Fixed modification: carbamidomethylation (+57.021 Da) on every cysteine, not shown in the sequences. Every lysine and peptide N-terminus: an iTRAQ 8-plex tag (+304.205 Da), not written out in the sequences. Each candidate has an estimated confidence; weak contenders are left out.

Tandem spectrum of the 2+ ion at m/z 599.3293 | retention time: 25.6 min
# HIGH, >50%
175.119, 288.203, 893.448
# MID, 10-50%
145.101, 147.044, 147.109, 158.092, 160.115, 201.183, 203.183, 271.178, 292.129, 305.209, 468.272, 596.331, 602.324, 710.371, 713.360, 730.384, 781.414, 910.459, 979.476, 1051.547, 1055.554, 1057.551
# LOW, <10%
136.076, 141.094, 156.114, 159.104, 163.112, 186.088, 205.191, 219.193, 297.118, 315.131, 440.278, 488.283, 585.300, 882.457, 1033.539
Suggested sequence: YQNAELR - 99%
PTMs: only the fixed ones
Chemical formula: C45[13C]7H84N15[15N]O16
Precursor error: -1.3 ppm
Share of listed intensity explained: 50%
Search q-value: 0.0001
From protein: AMP deaminase 2 (AMPD2, A0A8C2RHQ9)
Measured neutral mass: 1196.644 Da
Stretches of unproven order: none
Fragment matches: Imm-Y = 136.076, y1-NH3 = 158.092, y1 = 175.119, internal NA = 186.088, y2-NH3 = 271.178, y2 = 288.203, internal NAE-H2O = 297.118, internal NAE = 315.131, a1 = 440.278, b1 = 468.272, y4 = 488.283, y5-NH3 = 585.300, b2 = 596.331, y5 = 602.324, b3 = 710.371, y6-NH3 = 713.360, y6 = 730.384, b4 = 781.414, a5 = 882.457, b5 = 910.459

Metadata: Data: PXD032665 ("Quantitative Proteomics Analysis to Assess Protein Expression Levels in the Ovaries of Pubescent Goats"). Organism of origin: Capra hircus. Sample conditions: strain: Anhui white goat; material: ovary; itraq mix: prepubertal and pubertal ovaries. Enzyme used for proteolysis: trypsin. Run on Q Exactive HF.